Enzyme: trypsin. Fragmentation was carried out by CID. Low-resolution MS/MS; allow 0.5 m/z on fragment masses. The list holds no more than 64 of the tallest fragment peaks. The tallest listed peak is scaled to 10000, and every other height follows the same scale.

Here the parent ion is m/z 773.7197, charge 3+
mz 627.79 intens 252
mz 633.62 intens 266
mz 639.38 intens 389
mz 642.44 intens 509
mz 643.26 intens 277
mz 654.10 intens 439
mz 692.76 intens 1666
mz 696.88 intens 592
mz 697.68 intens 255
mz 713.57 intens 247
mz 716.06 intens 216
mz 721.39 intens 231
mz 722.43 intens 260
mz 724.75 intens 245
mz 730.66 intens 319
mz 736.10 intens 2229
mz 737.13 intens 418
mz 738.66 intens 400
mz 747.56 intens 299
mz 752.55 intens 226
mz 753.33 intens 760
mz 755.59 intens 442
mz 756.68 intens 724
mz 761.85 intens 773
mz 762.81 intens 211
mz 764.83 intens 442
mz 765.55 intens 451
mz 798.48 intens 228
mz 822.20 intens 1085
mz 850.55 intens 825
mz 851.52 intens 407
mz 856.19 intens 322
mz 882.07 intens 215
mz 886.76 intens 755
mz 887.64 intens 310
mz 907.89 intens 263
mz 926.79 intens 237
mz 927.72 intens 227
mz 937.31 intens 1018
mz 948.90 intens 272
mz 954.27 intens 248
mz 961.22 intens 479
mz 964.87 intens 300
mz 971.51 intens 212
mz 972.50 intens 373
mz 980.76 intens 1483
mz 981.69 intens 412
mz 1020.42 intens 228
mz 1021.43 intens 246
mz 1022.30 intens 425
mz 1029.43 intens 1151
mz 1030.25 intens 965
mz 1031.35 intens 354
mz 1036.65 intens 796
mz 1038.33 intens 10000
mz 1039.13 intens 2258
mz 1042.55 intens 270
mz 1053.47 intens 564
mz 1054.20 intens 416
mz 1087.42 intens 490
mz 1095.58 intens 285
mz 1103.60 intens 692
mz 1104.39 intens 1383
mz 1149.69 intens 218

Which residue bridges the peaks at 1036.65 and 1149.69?
Measured gap 113.04 versus residue mass 113.08: a match to leucine or isoleucine (L/I).

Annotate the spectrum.
850.55 = y7, 1036.65 = y8, 1149.69 = y9, 822.20 = y13²⁺, 937.31 = y15²⁺, 980.76 = y16²⁺, 1038.33 = y17²⁺, 692.76 = y17³⁺, 1042.55 = b9, 1029.43 = y17-H2O²⁺ or y17-NH3²⁺, 851.52 = y7 isotope

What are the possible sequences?
LMDSTELHDKLWNNAQYLK
Confidence: 99%

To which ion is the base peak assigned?
The ion observed at m/z 1038.33 is y17²⁺. It represents the last 17 residues (DSTELHDKLWNNAQYLK), charge 2+.

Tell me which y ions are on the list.
y7, y8, y9, y13, y15, y16 and y17.

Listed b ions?
b9.